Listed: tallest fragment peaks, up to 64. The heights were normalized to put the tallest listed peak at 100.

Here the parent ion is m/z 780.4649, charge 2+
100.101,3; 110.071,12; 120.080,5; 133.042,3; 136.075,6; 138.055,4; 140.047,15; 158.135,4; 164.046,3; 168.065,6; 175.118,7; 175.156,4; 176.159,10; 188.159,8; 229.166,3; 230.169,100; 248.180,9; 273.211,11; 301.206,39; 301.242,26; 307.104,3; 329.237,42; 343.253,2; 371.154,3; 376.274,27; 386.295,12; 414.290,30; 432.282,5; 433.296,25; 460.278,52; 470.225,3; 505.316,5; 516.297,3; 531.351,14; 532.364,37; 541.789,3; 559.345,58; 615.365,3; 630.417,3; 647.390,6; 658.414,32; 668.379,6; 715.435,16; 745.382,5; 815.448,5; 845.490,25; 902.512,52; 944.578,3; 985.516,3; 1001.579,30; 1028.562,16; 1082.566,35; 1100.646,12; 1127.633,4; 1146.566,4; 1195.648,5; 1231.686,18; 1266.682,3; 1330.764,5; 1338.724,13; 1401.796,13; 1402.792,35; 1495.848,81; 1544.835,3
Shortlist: {"(tmt)-VMVVGPTDVGK(tmt)": "very high"}
Modifications: a TMT 6/10/11-plex tag on the N-terminus and a TMT 6/10/11-plex tag on K11; Elemental formula: C64[13C]8H124N14[15N]2O19S; Explained intensity: 59%; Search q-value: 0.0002; Source protein: Protein CLP1 homolog (v1g236308, A7RG82); Species: Nematostella vectensis; Observed mass: 1558.915 Da
Peak assignments: 376.274 = y1+; 433.296 = y2+; 532.364 = y3+; 647.390 = y4+; 845.490 = y6+; 902.512 = y7+; 1001.579 = y8+; 1100.646 = y9+; 1231.686 = y10+; 329.237 = b1+; 460.278 = b2+; 559.345 = b3+; 658.414 = b4+; 715.435 = b5+; 1028.562 = b8+; 1127.633 = b9+; 301.242 = a1+; 432.282 = a2+; 531.351 = a3+; 630.417 = a4+; 371.154 = internal-GPTD; 470.225 = internal-PTDVG; 230.169 = intact tag

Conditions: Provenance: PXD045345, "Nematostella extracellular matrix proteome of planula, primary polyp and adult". The sample is from Nematostella vectensis. Sample conditions: material: decellularized mesoglea (extracellular matrix). Digested with trypsin. MS/MS acquired on Q Exactive.